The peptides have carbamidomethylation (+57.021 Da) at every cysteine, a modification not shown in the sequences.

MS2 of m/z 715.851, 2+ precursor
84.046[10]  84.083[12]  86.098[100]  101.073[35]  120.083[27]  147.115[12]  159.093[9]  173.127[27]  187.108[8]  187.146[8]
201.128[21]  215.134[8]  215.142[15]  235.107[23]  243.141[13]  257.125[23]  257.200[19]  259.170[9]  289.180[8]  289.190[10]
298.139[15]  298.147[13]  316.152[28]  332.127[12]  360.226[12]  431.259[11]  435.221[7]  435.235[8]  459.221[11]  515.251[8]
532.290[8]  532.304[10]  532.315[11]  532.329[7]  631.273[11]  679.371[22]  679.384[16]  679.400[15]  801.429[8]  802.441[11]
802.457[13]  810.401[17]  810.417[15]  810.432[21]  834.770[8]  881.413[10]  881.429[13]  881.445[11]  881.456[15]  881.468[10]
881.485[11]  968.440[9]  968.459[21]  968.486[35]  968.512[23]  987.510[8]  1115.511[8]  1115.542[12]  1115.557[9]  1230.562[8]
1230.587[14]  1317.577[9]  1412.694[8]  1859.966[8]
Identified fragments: 147.115 -> y(1) +K; 289.190 -> y(3) +AA; 360.226 -> y(4) +A; 431.259 -> y(5) +A; 532.304 -> y(6) +T; 679.371 -> y(7) +F; 810.417 -> y(8) +M; 881.456 -> y(9) +A; 968.486 -> y(10) +S; 1115.557 -> y(11) +F; 1230.587 -> y(12) +D; 316.152 -> b(3) +LSD; 298.139 -> b(3)-H2O; 173.127 -> a(2); 86.098 -> imm L/I; 120.083 -> imm F
Sequences that fit: {"LSDFSAMFTAAAAK": 0.99}
Explained intensity: 38%
Backbone bonds with an ion: 11 of 13
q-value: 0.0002
Protein match: Uncharacterized protein (SGL43_03329, A0ABM9GXK5)
Protein's organism: Streptomyces globisporus
Precursor neutral mass: 1429.687 Da
Order not shown by the fragments: L1-S2

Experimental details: The sample originates from Streptomyces globisporus. Sample conditions: material: mycelium; setting: rhizosphere isolate of wild medicinal plants; medium: ISP-4 broth; time: 3 days growth; extract: intracellular proteins, tryptic digest. Cleavage enzyme: trypsin. The instrument was TripleTOF 5600.